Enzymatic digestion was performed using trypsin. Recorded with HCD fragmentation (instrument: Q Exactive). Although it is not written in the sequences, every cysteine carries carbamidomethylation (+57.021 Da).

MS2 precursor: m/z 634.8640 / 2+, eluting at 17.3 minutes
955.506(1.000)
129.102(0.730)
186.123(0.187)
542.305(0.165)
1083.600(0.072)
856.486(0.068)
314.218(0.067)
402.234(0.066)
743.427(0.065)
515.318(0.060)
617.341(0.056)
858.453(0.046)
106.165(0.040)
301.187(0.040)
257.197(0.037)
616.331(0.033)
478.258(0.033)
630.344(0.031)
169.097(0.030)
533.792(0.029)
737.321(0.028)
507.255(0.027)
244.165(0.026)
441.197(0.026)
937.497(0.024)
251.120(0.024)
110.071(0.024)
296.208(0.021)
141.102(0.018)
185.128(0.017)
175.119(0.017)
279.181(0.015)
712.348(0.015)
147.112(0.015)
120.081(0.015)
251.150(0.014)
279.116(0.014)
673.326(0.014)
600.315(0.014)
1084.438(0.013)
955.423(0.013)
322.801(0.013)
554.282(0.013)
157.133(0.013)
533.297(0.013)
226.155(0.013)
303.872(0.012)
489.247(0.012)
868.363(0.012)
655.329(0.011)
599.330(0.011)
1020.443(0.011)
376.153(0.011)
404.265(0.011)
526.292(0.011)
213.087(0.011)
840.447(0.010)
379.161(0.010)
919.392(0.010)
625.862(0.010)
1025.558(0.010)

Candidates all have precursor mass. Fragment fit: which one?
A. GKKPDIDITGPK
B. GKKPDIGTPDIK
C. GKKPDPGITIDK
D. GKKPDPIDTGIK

A

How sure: 0.99
Peaks accounted for:
147.112: y1
244.165: y2
301.187: y3
402.234: y4
515.318: y5
630.344: y6
743.427: y7
858.453: y8
955.506: y9
478.258: y9(2+)
1083.600: y10
542.305: y10(2+)
186.123: b2
314.218: b3
526.292: b5
1025.558: b10
129.102: y1-18
226.155: y2-18
840.447: y8-18
937.497: y9-18
533.297: y10-18(2+)
533.792: y10-17(2+)
169.097: b2-17
296.208: b3-18
625.862: precursor-18(2+)
213.087: int. PD
257.197: int. KK
441.197: int. PDID
554.282: int. PDIDI
655.329: int. PDIDIT